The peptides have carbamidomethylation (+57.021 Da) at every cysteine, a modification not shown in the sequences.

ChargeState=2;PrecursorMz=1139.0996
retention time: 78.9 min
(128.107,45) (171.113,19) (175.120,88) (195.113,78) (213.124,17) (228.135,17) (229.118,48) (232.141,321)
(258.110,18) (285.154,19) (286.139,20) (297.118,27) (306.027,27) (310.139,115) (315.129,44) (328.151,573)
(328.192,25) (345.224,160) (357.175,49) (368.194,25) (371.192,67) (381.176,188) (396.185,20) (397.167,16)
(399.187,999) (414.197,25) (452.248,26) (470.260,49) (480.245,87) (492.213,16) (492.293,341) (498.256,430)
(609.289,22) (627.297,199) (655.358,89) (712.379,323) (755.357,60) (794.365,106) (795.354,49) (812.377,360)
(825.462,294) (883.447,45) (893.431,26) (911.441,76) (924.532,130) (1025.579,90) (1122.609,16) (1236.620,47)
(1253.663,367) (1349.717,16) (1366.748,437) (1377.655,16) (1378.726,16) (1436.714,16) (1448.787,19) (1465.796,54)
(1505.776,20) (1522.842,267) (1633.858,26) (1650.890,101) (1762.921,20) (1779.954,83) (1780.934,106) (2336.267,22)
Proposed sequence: (ac)-LGDAVEQGVINNTVLGYFIGR, probability 80%
Precursor neutral mass: 2276.185 Da
Ion assignments:
mz,ion
399.187,b4
328.151,b3
1366.748,y12
498.256,b5
1253.663,y11
812.377,b8
492.293,y4
712.379,y6
232.141,y2
825.462,y7
1522.842,y14
627.297,b6
381.176,b4-H2O
345.224,y3
924.532,y8
310.139,b3-H2O
794.365,b8-H2O
1650.890,y15
1025.579,y9
655.358,y5
175.120,y1
480.245,b5-H2O
1779.954,y16
195.113,b2-H2O
911.441,b9
371.192,a4
755.357,b7
357.175,VEQ internal
795.354,b8-NH3
470.260,a5
229.118,VE internal
883.447,a9
128.107,a1
315.129,EQG internal
297.118,EQG-H2O internal
1633.858,y15-NH3
893.431,b9-H2O
414.197,VEQG internal
609.289,b6-H2O
286.139,DAV internal
1762.921,y16-NH3
285.154,QGV internal
1448.787,y13-NH3
171.113,AV internal
258.110,EQ internal
213.124,b2
228.135,IN internal
1349.717,y12-NH3

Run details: Biological source: Homo sapiens. Experimental condition: run type: fraction series; material: kidney cortex biopsy, pooled; fraction: gel slice 10. Proteins were cut into peptides with trypsin. Note that the instrument was Q Exactive HF.